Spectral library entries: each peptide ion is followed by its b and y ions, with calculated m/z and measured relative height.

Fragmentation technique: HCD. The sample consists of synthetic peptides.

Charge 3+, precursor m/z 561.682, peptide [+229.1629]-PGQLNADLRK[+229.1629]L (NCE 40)
[323.234,16] <y3++>,
[379.776,100] <y4++>,
[384.244,4] <b2>,
[489.360,11] <y2>,
[512.303,17] <b3>,
[529.830,1] <y7++>,
[597.843,2] <b9++>,
[625.387,6] <b4>,
[678.912,2] <y10++>,
[739.430,5] <b5>,
[758.545,3] <y4>,
[810.467,2] <b6>,
[925.494,27] <b7>,
[1356.816,1] <y10>

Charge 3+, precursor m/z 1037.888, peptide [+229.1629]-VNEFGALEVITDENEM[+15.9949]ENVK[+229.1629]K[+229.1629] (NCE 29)
[329.239,44] <b1>,
[376.276,89] <y1>,
[443.282,33] <b2>,
[473.826,22] <y4++>,
[538.347,11] <y5++>,
[572.324,56] <b3>,
[611.865,22] <y6++>,
[676.386,11] <y7++>,
[719.393,22] <b4>,
[733.408,11] <y8++>,
[733.534,44] <y2>,
[776.414,44] <b5>,
[797.929,44] <y9++>,
[832.602,22] <y3>,
[847.451,89] <b6>,
[855.443,11] <y10++>,
[905.966,11] <y11++>,
[946.645,22] <y4>,
[960.535,56] <b7>,
[962.509,22] <y12++>,
[1075.688,22] <y5>,
[1089.578,100] <b8>,
[1133.106,22] <y15++>,
[1188.646,78] <b9>,
[1197.135,11] <y17++>,
[1222.723,11] <y6>,
[1301.730,56] <b10>,
[1392.212,22] <y20++>,
[1402.778,22] <b11>,
[1517.805,44] <b12>,
[1646.848,22] <b13>,
[1810.926,11] <y11>

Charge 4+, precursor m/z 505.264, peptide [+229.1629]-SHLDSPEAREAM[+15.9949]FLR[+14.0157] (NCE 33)
[189.135,10] <y1>,
[227.634,24] <b2++>,
[284.176,7] <b3++>,
[317.202,10] <b1>,
[341.690,72] <b4++>,
[385.206,21] <b5++>,
[417.217,16] <y10+++>,
[446.227,3] <y11+++>,
[454.261,100] <b2>,
[498.253,6] <b7++>,
[512.274,16] <y8++>,
[523.922,2] <b12+++>,
[567.345,4] <b3>,
[576.795,7] <y9++>,
[625.322,37] <y10++>,
[668.838,40] <y11++>,
[682.372,7] <b4>,
[726.351,34] <y12++>,
[769.404,5] <b5>,
[782.893,3] <y13++>

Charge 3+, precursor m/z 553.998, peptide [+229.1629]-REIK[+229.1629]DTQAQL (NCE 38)
[132.102,14] <y1>,
[193.639,2] <b1++>,
[258.161,5] <b2++>,
[260.160,6] <y2>,
[331.198,3] <y3>,
[386.271,1] <b1>,
[493.332,4] <b4++>,
[550.845,100] <b5++>,
[560.304,2] <y5>,
[601.369,14] <b6++>,
[665.398,59] <b7++>,
[700.917,36] <b8++>,
[764.946,17] <b9++>

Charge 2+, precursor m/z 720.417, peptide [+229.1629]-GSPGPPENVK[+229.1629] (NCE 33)
[287.192,20] <b1>,
[374.224,100] <b2>,
[376.276,52] <y1>,
[408.245,2] <y5++>,
[456.771,47] <y6++>,
[471.276,1] <b3>,
[475.344,14] <y2>,
[485.282,2] <y7++>,
[528.298,38] <b4>,
[533.808,42] <y8++>,
[577.324,14] <y9++>,
[589.387,29] <y3>,
[625.351,5] <b5>,
[718.430,6] <y4>,
[815.482,28] <y5>,
[851.446,17] <b7>,
[912.535,45] <y6>,
[965.489,19] <b8>,
[969.557,22] <y7>,
[1064.557,19] <b9>,
[1066.609,95] <y8>,
[1153.641,9] <y9>